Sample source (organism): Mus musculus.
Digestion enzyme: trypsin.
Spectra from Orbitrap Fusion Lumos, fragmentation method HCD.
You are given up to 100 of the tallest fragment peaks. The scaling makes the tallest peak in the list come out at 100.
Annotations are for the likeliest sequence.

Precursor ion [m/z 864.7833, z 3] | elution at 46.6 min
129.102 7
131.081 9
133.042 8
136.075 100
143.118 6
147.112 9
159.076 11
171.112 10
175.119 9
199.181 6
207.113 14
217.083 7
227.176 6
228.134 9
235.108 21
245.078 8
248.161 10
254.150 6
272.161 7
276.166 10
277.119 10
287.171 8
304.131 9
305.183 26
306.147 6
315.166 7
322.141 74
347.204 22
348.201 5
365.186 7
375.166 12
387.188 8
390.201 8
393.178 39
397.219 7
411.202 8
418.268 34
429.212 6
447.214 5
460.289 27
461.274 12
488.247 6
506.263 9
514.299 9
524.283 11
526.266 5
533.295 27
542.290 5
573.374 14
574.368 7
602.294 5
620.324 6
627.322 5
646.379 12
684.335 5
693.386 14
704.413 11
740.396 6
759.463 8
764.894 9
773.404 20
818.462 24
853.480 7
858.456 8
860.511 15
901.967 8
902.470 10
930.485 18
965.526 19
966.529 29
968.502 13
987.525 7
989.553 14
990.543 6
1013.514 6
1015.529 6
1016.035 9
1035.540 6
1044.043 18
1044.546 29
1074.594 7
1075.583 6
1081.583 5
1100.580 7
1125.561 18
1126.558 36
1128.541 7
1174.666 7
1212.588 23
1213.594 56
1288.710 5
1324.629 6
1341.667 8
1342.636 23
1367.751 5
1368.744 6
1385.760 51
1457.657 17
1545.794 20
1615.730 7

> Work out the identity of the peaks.
147.112 y1
248.161 y2
305.183 y3
418.268 y4
533.295 y5
646.379 y6
759.463 y7
860.511 y8
989.553 y9
1174.666 y10
1288.710 y11
1385.760 y12
693.386 y12^2+
1545.794 y13
773.404 y13^2+
858.456 y15^2+
901.967 y16^2+
930.485 y17^2+
1015.529 y19^2+
1044.043 y20^2+
1100.580 y21^2+
159.076 b2
322.141 b3
393.178 b4
506.263 b5
129.102 y1-H2O
287.171 y3-H2O
1367.751 y12-H2O
1368.744 y12-NH3
764.894 y13-NH3^2+
1035.540 y20-NH3^2+
304.131 b3-H2O
375.166 b4-H2O
488.247 b5-H2O
602.294 b7-H2O
131.081 a2
365.186 a4
143.118 internal LG-CO
171.112 internal LG
199.181 internal LI-CO
207.113 internal AY-CO
227.176 internal LI
228.134 internal LGG
235.108 internal AY
254.150 internal LGT-H2O
272.161 internal LGT
306.147 internal AYA
315.166 internal K[Carbamidomethyl]E
387.188 internal DLGT
397.219 internal PNK[Carbamidomethyl]
411.202 internal NK[Carbamidomethyl]E-H2O
429.212 internal NK[Carbamidomethyl]E
526.266 internal PNK[Carbamidomethyl]E
740.396 internal PNK[Carbamidomethyl]ETL
133.042 Imm-C(cam)
136.075 Imm-Y
902.470 y16^2+ iso1
1016.035 y19^2+ iso1
1044.546 y20^2+ iso1

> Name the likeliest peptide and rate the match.
1. SAYALGGLGSGIC[Carbamidomethyl]PNK[Carbamidomethyl]ETLIDLGTK	90%

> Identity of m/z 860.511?
Assignment for m/z 860.511: y8, i.e. the last 8 residues (TLIDLGTK), charge 1+.

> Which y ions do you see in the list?
y1, y2, y3, y4, y5, y6, y7, y8, y9, y10, y11, y12, y13, y15, y16, y17, y19, y20 and y21.